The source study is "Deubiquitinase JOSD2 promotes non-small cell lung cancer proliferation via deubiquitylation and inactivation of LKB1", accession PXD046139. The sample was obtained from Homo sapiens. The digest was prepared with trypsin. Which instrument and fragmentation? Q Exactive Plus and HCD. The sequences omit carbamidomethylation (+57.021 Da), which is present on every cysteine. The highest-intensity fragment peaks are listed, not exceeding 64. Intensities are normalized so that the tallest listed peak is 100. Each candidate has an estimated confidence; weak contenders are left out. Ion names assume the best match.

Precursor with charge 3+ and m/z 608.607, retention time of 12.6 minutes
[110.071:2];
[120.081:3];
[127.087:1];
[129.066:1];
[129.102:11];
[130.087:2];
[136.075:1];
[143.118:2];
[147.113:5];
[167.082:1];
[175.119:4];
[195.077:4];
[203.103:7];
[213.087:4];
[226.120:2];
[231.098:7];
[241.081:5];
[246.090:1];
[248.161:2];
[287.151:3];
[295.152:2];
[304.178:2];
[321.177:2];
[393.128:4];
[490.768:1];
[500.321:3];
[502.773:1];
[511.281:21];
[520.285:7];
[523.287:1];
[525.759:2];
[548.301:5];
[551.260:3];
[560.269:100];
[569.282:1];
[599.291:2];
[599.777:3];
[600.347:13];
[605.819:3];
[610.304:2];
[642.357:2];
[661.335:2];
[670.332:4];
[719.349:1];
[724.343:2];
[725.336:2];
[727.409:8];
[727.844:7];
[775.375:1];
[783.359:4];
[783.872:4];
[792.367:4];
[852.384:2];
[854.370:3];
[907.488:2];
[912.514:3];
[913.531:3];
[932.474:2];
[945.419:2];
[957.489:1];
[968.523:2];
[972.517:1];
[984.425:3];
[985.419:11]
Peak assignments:
120.081,imm F
129.102,y_1-H2O
130.087,y_1-NH3
136.075,imm Y
147.113,y_1
213.087,a_2
241.081,b_2
500.321,y_4
548.301,y_8++
605.819,y_9++
661.335,y_10-H2O++
670.332,y_10++
719.349,y_11-NH3++
727.844,y_11++
783.359,y_12-H2O++
783.872,y_12-NH3++
792.367,y_12++
Interpretation: [Gln->pyro-Glu]-QEEDEDYREFPQKK
Confidence: 0.99
Mods: cyclisation to pyroglutamate on the N-terminus
Chemical formula: C79H114N20O30
Calculated mass: 1822.8010 Da
Bonds covered: 7 of 13
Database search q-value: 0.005
Protein: Zinc finger protein 512 (ZNF512, Q96ME7)
Position in protein: 107-120
Organism: Homo sapiens
Order not shown by the fragments: Q1-E2, Y7-F10, P11-K13